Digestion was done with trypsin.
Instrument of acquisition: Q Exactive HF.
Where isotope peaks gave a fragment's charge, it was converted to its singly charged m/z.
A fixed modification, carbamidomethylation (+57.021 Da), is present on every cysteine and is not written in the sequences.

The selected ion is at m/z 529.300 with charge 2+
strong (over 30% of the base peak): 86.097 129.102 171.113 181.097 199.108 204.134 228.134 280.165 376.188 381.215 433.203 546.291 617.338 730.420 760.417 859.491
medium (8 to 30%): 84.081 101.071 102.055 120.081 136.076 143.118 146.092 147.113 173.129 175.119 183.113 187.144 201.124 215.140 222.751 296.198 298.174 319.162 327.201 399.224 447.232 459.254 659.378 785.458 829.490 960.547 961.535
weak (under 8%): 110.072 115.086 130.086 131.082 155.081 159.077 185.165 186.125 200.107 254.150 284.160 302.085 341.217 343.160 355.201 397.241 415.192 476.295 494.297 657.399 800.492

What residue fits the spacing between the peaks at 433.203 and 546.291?
Here the gap is 113.088, a match for leucine or isoleucine (L/I) with its residue mass of 113.084.

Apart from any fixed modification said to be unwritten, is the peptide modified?
No reportable modification.

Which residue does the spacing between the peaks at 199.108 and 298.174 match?
A difference of 99.066 is observed; it matches valine (V), residue mass 99.068.

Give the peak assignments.
147.11 -> y1 +K, 204.13 -> y2 +G, 319.16 -> y3 +D, 376.19 -> y4 +G, 433.20 -> y5 +G, 546.29 -> y6 +I, 659.38 -> y7 +I, 760.42 -> y8 +T, 859.49 -> y9 +V, 960.55 -> y10 +T, 199.11 -> b2 +PT, 298.17 -> b3 +V, 399.22 -> b4 +T, 129.10 -> y1-H2O, 130.09 -> y1-NH3, 186.13 -> y2-H2O, 415.19 -> y5-H2O, 181.10 -> b2-H2O, 280.17 -> b3-H2O, 381.22 -> b4-H2O, 494.30 -> b5-H2O, 171.11 -> a2, 173.13 -> TV-CO internal, 183.11 -> TV-H2O internal, 187.14 -> TI-CO internal, 201.12 -> TV internal, 215.14 -> TI internal, 228.13 -> IGG internal, 341.22 -> IIGG internal, 343.16 -> IGGD internal, 84.08 -> immonium K-NH3, 86.10 -> immonium L/I

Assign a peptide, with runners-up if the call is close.
PTVTIIGGDGK (confident)